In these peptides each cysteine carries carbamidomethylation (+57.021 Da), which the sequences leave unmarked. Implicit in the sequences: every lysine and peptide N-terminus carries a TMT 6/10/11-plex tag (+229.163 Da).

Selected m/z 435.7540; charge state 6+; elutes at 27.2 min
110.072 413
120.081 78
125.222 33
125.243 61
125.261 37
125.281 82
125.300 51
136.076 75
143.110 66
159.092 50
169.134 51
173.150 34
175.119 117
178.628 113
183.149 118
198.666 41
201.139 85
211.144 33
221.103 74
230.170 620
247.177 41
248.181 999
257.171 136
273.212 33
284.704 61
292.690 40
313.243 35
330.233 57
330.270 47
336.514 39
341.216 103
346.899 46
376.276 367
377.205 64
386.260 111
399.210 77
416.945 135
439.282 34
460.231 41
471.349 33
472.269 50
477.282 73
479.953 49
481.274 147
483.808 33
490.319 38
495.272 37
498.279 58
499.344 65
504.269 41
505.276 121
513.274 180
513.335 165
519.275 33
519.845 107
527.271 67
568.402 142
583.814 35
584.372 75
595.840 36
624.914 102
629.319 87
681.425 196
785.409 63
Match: M(ox)ATQHMGVLM(ox)PIKPAHK
Confidence: tentative, 45%
Competing matches: M(ox)ATQHM(ox)GVLMPIKPAHK (tentative, 40%)
Protein match: 60S ribosomal protein L13 (A0A8C4YXM1); Location: 146-162; Observed mass: 2608.480 Da
Annotated peaks, assuming the first: intact tag = 230.170, immonium H = 110.072, y1 = 376.276, y4 = 681.425, y2 = 513.335, internal PIK = 568.402, y2^2+ = 257.171, y7^3+ = 416.945, y5^2+ = 519.845, y4^2+ = 341.216, y7^2+ = 624.914, y3 = 584.372, b1 = 377.205, y5^3+ = 346.899, y3^2+ = 292.690

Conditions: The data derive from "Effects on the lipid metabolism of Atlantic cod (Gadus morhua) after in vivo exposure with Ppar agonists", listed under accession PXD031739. Organism of origin: Gadus morhua. Experimental condition: material: liver. Digested with trypsin. The spectra come from Q Exactive, and fragmentation was by HCD.